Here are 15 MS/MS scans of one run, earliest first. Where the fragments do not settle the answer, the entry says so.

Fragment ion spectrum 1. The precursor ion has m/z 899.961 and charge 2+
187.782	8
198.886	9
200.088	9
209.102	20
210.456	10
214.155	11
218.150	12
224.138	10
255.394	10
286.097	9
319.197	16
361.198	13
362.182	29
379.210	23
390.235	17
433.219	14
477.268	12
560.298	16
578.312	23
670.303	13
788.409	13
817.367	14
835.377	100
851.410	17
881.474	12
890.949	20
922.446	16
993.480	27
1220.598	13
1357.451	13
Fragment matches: 218.150 = y2, 319.197 = y3, 390.235 = y4, 477.268 = y5, 851.410 = y9, 922.446 = y10, 993.480 = y11, 379.210 = b3, 578.312 = b5, 1220.598 = b12, 224.138 = b2-H2O, 361.198 = b3-H2O, 362.182 = b3-NH3, 433.219 = b4-NH3, 560.298 = b5-H2O, 788.409 = b7-NH3, 214.155 = a2, 890.949 = parent-NH3++, 209.102 = internal-HA
What it could be: {"QIHAQNIAATGDTSATAK at M+1": "99%"}
Modified residues: none
Chemical formula: C74H124N24O28
Matched intensity: 61%
Bond coverage: 10 of 17
Neutral mass: 1797.907 Da (M+1 peak)

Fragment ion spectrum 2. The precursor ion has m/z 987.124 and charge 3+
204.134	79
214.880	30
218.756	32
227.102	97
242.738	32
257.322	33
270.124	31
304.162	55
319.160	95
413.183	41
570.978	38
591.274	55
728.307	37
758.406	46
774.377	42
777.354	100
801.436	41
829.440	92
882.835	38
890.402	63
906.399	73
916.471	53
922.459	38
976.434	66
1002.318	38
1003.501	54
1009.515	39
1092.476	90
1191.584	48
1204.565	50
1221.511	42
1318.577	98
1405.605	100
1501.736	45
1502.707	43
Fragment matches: 204.134 = y2, 319.160 = y3, 591.274 = y6, 777.354 = y7, 906.399 = y8, 1092.476 = y9, 1221.511 = y10, 1318.577 = y11, 1405.605 = y12, 758.406 = b8, 829.440 = b9, 916.471 = b10, 1003.501 = b11, 1191.584 = b13, 227.102 = internal-PE, 413.183 = internal-PEW, 728.307 = internal-PEWEW
What it could be: {"KVGISSADASSTSYTVSPEWEWNSAN(+0.98)GK": "98%"}
Modified residues: deamidation on N26
Chemical formula: C128H191N33O48
Matched intensity: 61%
Bond coverage: 14 of 27
Neutral mass: 2958.350 Da

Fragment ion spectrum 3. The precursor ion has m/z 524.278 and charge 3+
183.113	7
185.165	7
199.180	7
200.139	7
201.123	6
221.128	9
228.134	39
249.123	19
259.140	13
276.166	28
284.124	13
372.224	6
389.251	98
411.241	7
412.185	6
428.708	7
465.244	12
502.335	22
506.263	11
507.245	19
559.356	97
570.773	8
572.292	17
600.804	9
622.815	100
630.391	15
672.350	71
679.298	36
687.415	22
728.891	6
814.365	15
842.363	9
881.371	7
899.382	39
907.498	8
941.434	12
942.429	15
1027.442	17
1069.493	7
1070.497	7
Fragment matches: 276.166 = y2, 389.251 = y3, 502.335 = y4, 559.356 = y5, 630.391 = y6, 687.415 = y7, 907.498 = y9, 572.292 = y11++, 622.815 = y12++, 672.350 = y13++, 728.891 = y14++, 228.134 = b3, 941.434 = b10, 1069.493 = b12, 259.140 = y2-NH3, 372.224 = y3-NH3, 200.139 = a3, 183.113 = internal-VT-H2O, 201.123 = internal-VT, 1070.497 = b12 M+1
What it could be: {"GGLVTVDGYGAGIITR plus a sodium ion in place of a proton (+21.982 Da), site not determined": "90%"}
Neutral mass: 1569.812 Da

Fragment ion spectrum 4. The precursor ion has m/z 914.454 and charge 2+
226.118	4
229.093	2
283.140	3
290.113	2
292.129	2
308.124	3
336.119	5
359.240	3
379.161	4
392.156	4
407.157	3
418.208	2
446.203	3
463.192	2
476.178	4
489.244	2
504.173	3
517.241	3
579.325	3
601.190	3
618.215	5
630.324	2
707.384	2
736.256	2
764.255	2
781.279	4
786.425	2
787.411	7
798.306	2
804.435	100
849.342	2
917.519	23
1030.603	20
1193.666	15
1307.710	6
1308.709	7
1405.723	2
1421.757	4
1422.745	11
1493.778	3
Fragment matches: 359.240 = y3, 579.325 = y5, 707.384 = y6, 804.435 = y7, 917.519 = y8, 1030.603 = y9, 1193.666 = y10, 1307.710 = y11, 1421.757 = y12, 336.119 = b3, 407.157 = b4, 798.306 = b7, 787.411 = y7-NH3, 504.173 = b5-NH3, 618.215 = b6-NH3, 781.279 = b7-NH3, 308.124 = a3, 379.161 = a4, 226.118 = internal-PQ, 229.093 = internal-NN, 283.140 = internal-PQG, 292.129 = internal-GYA, 392.156 = internal-NNY, 446.203 = internal-PQGY, 463.192 = internal-YANN, 517.241 = internal-PQGYA, 630.324 = internal-PQGYAI, 1308.709 = y11 M+1
What it could be: {"N(+0.98)GYANNYLIPQGYAIR": "98%"}
Modified residues: deamidation on N1
Chemical formula: C83H122N22O25
Matched intensity: 87%
Bond coverage: 10 of 15
Neutral mass: 1826.893 Da

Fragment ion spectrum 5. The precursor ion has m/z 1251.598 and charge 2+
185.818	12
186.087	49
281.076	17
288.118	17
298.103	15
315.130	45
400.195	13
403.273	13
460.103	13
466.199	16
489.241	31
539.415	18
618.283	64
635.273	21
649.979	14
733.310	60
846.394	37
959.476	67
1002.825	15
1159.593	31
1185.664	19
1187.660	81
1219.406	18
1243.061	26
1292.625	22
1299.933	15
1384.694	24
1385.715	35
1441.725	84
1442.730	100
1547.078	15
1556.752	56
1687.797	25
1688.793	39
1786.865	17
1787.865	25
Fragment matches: 489.241 = y4, 618.283 = y5, 733.310 = y6, 846.394 = y7, 959.476 = y8, 1159.593 = y10, 1384.694 = y12, 1441.725 = y13, 1556.752 = y14, 1687.797 = y15, 1786.865 = y16, 186.087 = b2, 315.130 = b3, 400.195 = y3-H2O, 298.103 = b3-NH3, 288.118 = internal-SAE, 1442.730 = y13 M+1, 1688.793 = y15 M+1, 1787.865 = y16 M+1
What it could be: {"GQEISAEVMDGPQSIIIDEAENR at M+1": "99%"}
Modified residues: none
Chemical formula: C103H169N29O41S
Matched intensity: 68%
Bond coverage: 13 of 22
Neutral mass: 2501.181 Da (M+1 peak)

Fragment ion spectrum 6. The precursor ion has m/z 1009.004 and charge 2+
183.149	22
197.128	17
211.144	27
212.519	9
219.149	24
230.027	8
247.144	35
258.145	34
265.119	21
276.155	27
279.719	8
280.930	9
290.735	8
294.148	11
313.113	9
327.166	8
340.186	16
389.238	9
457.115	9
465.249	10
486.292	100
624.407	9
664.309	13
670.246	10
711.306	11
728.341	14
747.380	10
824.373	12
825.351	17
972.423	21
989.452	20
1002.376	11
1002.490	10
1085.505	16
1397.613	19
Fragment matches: 276.155 = y2, 389.238 = y3, 486.292 = y4, 728.341 = b6, 989.452 = b8, 258.145 = y2-H2O, 711.306 = b6-NH3, 824.373 = b7-H2O, 825.351 = b7-NH3, 972.423 = b8-NH3, 1085.505 = b9-NH3, 664.309 = b11-H2O++, 183.149 = internal-PL-CO, 197.128 = internal-VP, 211.144 = internal-PL, 340.186 = internal-PLE
What it could be: {"QLDSFHNFIQDSVPLEK": "90%"}
Modified residues: none
Chemical formula: C91H137N23O29
Matched intensity: 61%
Bond coverage: 5 of 16
Neutral mass: 2015.993 Da

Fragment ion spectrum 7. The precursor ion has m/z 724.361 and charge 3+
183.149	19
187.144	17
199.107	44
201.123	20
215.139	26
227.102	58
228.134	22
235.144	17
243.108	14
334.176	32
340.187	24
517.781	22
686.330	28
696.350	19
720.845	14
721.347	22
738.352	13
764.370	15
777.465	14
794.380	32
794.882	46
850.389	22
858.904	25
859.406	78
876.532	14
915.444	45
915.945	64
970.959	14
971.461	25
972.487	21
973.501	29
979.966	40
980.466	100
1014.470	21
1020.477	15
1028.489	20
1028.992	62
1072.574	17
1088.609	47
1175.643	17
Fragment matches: 764.370 = y6, 720.845 = y11++, 794.380 = y12++, 858.904 = y13++, 915.444 = y14++, 979.966 = y15++, 1028.489 = y16++, 340.187 = b3, 850.389 = y13-NH3++, 970.959 = y15-H2O++, 971.461 = y15-NH3++, 183.149 = a2, 721.347 = y11++ M+1, 794.882 = y12++ M+1, 859.406 = y13++ M+1, 915.945 = y14++ M+1, 980.466 = y15++ M+1, 1028.992 = y16++ M+1
What it could be: {"IPELEFYEDRLFEQANR at M+2": "90%"}
Modified residues: none
Chemical formula: C98H145N25O31
Matched intensity: 56%
Bond coverage: 7 of 16
Neutral mass: 2170.061 Da (M+2 peak)

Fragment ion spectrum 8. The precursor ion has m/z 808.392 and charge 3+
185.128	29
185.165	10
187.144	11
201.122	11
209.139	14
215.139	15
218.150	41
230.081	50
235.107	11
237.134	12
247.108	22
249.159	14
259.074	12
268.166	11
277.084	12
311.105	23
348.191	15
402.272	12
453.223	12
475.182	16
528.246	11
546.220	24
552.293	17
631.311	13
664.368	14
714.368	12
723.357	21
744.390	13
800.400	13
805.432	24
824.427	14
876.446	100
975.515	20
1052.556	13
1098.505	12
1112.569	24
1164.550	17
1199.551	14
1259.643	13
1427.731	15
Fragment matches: 218.150 = y2, 402.272 = y4, 664.368 = y6, 876.446 = y8, 975.515 = y9, 1112.569 = y10, 1259.643 = y11, 1427.731 = y13, 714.368 = y13++, 800.400 = y15++, 185.128 = b2, 348.191 = b3, 201.122 = y2-NH3, 209.139 = internal-HV-CO, 237.134 = internal-HV, 259.074 = internal-M(+15.99)E-H2O, 277.084 = internal-M(+15.99)E, 311.105 = internal-YM(+15.99), 453.223 = internal-PAFH, 475.182 = internal-PDFD, 546.220 = internal-PDFDA, 552.293 = internal-PAFHV
What it could be: {"ALYM(+15.99)ESIGN(+0.98)PAFHVPDFDAIAK": "95%"}
Modified residues: oxidation on M4 and deamidation on N9
Chemical formula: C111H163N25O34S
Matched intensity: 61%
Bond coverage: 11 of 21
Neutral mass: 2422.154 Da

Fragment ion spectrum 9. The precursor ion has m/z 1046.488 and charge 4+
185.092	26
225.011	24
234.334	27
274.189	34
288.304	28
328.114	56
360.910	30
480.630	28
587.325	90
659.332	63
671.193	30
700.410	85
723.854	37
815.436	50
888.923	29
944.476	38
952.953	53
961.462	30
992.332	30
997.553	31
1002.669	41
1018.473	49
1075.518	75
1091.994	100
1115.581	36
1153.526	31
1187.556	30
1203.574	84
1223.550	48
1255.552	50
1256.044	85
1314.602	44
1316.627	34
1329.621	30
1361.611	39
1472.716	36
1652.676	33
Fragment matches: 274.189 = y2, 587.325 = y5, 700.410 = y6, 815.436 = y7, 944.476 = y8, 1075.518 = y9, 1203.574 = y10, 659.332 = b11++, 723.854 = b12++, 952.953 = b16++, 1018.473 = b17++, 1091.994 = b18++, 1255.552 = b21++, 1361.611 = b23++, 1314.602 = y11-NH3, 328.114 = internal-PDD, 1256.044 = b21++ M+1
What it could be: {"GRELIAENRYDEISEEMM(+15.99)PDDVLQQQMEDLGQQVR at M+2": "85%"}
Modified residues: oxidation on M18
Chemical formula: C172H278N50O65S3
Matched intensity: 62%
Bond coverage: 14 of 34
Neutral mass: 4181.923 Da (M+2 peak)

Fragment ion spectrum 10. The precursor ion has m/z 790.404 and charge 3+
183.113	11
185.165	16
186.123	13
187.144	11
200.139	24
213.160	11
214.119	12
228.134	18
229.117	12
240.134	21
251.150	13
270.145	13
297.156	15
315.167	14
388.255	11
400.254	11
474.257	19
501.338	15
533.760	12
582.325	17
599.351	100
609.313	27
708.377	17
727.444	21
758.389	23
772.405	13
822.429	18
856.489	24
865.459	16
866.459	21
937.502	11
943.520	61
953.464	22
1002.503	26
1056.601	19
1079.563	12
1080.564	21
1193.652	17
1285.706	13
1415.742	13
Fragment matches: 599.351 = y5, 727.444 = y6, 856.489 = y7, 943.520 = y8, 1056.601 = y9, 1415.742 = y12, 609.313 = b5, 708.377 = b6, 822.429 = b7, 953.464 = b8, 582.325 = y5-NH3, 185.165 = internal-LV-CO, 186.123 = internal-VN-CO, 200.139 = internal-NL-CO, 213.160 = internal-LV, 214.119 = internal-VN, 228.134 = internal-NL, 251.150 = internal-HL, 297.156 = internal-NLS-H2O, 315.167 = internal-NLS
What it could be: {"TAWHLVNMMNNLSEKPLVDR at M+1": "90%"}
Modified residues: none
Chemical formula: C103H166N30O30S2
Matched intensity: 60%
Bond coverage: 9 of 19
Neutral mass: 2368.190 Da (M+1 peak)

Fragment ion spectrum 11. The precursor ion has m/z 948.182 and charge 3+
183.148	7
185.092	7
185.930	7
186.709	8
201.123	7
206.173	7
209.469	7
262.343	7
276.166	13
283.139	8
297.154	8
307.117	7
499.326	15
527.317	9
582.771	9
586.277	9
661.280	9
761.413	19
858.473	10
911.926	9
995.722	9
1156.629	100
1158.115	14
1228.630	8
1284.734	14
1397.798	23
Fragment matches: 276.166 = y2, 761.413 = y7, 1156.629 = y11, 1284.734 = y12, 1397.798 = y13, 1158.115 = y22++, 527.317 = b5, 858.473 = b8, 297.154 = b3-H2O, 499.326 = a5, 185.092 = internal-PS, 201.123 = internal-IS, 283.139 = internal-PGQ, 661.280 = internal-PSFEEA
What it could be: {"KGELVPSFEEAASVLKPGQISGIVETR at M+1": "90%"}
Modified residues: none
Chemical formula: C126H209N33O41
Matched intensity: 73%
Bond coverage: 7 of 26
Neutral mass: 2841.524 Da (M+1 peak)

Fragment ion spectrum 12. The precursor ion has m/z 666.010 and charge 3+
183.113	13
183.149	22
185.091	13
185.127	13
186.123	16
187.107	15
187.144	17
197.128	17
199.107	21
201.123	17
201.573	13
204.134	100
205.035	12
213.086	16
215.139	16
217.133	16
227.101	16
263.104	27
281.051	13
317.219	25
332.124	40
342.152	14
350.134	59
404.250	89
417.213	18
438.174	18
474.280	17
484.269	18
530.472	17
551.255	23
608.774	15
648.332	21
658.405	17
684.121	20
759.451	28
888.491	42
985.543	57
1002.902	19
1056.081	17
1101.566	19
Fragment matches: 474.280 = y3, 658.405 = y5, 759.451 = y6, 888.491 = y7, 985.543 = y8, 484.269 = y8-H2O++
What it could be: {"MM(+15.99)SIGFLVDPETALIWR at M+1": "55%", "M(+15.99)MSIGFLVDPETALIWR at M+1": "25%"}
Too few site-determining ions to place the modification firmly.
Neutral mass: 1995.008 Da (M+1 peak)

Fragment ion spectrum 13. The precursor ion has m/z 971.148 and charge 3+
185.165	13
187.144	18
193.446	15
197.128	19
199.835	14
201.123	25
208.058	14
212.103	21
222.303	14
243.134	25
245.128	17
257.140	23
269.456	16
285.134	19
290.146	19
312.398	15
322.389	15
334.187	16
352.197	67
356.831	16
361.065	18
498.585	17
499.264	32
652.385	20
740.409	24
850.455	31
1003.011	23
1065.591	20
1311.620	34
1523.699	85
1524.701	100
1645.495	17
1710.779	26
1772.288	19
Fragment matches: 290.146 = y2, 1311.620 = y10, 1523.699 = y12, 352.197 = b3, 499.264 = b4, 740.409 = b7, 197.128 = b2-H2O, 334.187 = b3-H2O, 187.144 = a2, 1524.701 = y12 M+1
What it could be: {"TIHFIGAPNLHWPDTIYSWLEEDR at M+1": "90%"}
Modified residues: none
Chemical formula: C136H192N34O38
Matched intensity: 48%
Bond coverage: 6 of 23
Neutral mass: 2910.422 Da (M+1 peak)

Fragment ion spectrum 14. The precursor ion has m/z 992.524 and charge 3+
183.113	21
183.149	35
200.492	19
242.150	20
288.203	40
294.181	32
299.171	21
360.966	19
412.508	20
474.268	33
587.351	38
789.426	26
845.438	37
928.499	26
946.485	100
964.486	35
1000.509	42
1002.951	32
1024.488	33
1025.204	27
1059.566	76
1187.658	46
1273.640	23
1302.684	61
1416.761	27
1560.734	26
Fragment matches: 288.203 = y2, 474.268 = y4, 587.351 = y5, 294.181 = y5++, 845.438 = y7, 946.485 = y8, 1059.566 = y9, 1187.658 = y10, 1302.684 = y11, 1000.509 = y18++, 242.150 = internal-AGI, 299.171 = internal-AGIG
What it could be: {"KVAGIGFDWPSDEGVLDKLTEEIGELR at M+2": "90%"}
Modified residues: none
Chemical formula: C133H209N33O44
Matched intensity: 60%
Bond coverage: 9 of 26
Neutral mass: 2974.550 Da (M+2 peak)

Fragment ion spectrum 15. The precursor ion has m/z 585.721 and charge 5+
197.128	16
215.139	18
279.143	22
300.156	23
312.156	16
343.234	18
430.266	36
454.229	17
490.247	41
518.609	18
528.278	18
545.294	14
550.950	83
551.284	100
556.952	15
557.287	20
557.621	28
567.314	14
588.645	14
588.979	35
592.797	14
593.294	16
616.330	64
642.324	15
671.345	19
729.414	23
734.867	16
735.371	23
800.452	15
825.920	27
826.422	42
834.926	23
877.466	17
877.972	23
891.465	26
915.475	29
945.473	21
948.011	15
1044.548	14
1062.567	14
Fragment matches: 343.234 = y3, 430.266 = y4, 545.294 = y5, 616.330 = y6, 729.414 = y7, 800.452 = y8, 915.475 = y9, 279.143 = b4++, 592.797 = b9++, 642.324 = b10++, 734.867 = b12++, 490.247 = b12+++, 834.926 = b14++, 556.952 = b14+++, 891.465 = b15++, 948.011 = b16++, 300.156 = y6-NH3++, 825.920 = b14-H2O++, 197.128 = internal-PV, 557.287 = b14+++ M+1, 557.621 = b14+++ M+2, 593.294 = b9++ M+1, 735.371 = b12++ M+1, 826.422 = b14-H2O++ M+1
What it could be: {"RREDVVEYHVGQISLLIDALADSPVK at M+2": "99%"}
Modified residues: none
Chemical formula: C129H212N36O41
Matched intensity: 57%
Bond coverage: 14 of 25
Neutral mass: 2923.569 Da (M+2 peak)

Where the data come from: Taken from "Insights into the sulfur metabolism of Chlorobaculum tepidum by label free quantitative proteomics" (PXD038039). Origin (species): Chlorobaculum tepidum TLS. The sample: material: whole cell lysate; time: 20 hours post incubation. The protein sample was treated with trypsin for digestion. Fragmented using HCD.